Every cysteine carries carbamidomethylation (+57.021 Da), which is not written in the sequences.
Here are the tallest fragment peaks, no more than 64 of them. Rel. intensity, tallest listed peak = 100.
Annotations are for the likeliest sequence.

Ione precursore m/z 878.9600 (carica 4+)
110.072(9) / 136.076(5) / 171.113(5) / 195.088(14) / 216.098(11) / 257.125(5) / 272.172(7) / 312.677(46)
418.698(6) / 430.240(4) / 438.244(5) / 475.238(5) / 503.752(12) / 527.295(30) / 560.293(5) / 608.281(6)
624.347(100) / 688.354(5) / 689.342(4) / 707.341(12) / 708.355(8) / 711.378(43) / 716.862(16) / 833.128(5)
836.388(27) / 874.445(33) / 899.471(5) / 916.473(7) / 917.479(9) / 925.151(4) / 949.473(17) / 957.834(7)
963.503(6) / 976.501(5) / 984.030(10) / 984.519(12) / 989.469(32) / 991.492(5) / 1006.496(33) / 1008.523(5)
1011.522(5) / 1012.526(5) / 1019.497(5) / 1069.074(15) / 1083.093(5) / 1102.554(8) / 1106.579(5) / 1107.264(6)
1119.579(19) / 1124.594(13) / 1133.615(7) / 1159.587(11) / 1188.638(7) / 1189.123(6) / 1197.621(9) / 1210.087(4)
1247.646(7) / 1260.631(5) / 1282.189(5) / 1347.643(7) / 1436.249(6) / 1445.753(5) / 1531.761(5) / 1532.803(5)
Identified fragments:
110.072 Imm-H
136.076 Imm-Y
171.113 int LG
195.088 b2
257.125 int QQ
272.172 y2
312.677 y6²⁺
418.698 b9²⁺
430.240 y4
475.238 b10²⁺
503.752 b11²⁺
527.295 y5
560.293 b12²⁺
608.281 b7
624.347 y6
688.354 b14²⁺
689.342 b8-H2O
707.341 b8
708.355 b15-NH3²⁺
711.378 y7
716.862 b15²⁺
836.388 b9
874.445 y8
949.473 b10
963.503 b29³⁺
984.030 y19²⁺
989.469 y9
1006.496 b11
1069.074 y21²⁺
1083.093 b22²⁺
1102.554 y10
1106.579 y33³⁺
1119.579 b12
1124.594 y22-NH3²⁺
1159.587 y11
1247.646 b13
1260.631 y12
1282.189 y25²⁺
1347.643 y13
1436.249 b29-NH3²⁺
1531.761 y15
1532.803 b31-H2O²⁺
First choice: HGPAGTSVELGLQQGIGLHKALSTGLDYSPPSAPR picked at isotope +1
Confidence: good, 90%
Modified residues: none
Backbone bonds with an ion: 23 of 34
Protein match: Ataxin-1 (ATXN1, P54253)
Location: 60-94
Protein's organism: Homo sapiens
Order not shown by the fragments: H1-G2, P3-S7, G17-K20, A21-L22, S32-A33, P34-R35

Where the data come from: organism=Homo sapiens. Proteins were proteolysed with trypsin. Fragmentation was done with HCD.